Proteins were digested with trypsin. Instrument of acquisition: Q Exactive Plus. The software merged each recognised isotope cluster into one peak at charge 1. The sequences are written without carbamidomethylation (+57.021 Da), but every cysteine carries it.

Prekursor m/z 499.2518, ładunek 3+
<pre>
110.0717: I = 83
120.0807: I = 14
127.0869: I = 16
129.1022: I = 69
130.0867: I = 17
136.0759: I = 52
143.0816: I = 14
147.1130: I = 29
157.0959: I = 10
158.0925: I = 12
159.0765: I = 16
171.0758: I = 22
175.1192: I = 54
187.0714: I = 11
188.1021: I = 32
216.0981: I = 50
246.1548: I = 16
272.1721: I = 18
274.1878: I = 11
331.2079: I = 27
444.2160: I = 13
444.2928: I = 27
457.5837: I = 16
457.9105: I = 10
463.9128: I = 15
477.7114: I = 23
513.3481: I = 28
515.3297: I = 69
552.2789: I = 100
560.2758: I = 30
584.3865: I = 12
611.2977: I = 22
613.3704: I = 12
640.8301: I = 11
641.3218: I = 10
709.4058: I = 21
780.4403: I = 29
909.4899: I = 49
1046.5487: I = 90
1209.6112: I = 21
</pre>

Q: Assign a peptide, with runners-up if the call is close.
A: NTAYHEAGHAIVGR (98%)

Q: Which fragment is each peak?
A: 110.07: imm(H) | 129.10: VG-CO internal | 136.08: imm(Y) | 157.10: VG internal | 158.09: y1-NH3 | 175.12: y1 | 188.10: a2 | 216.10: b2 | 331.21: y3 | 444.29: y4 | 515.33: y5 | 640.83: y12++ | 709.41: y7 | 780.44: y8 | 909.49: y9 | 1046.55: y10 | 1209.61: y11

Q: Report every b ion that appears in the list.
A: b2.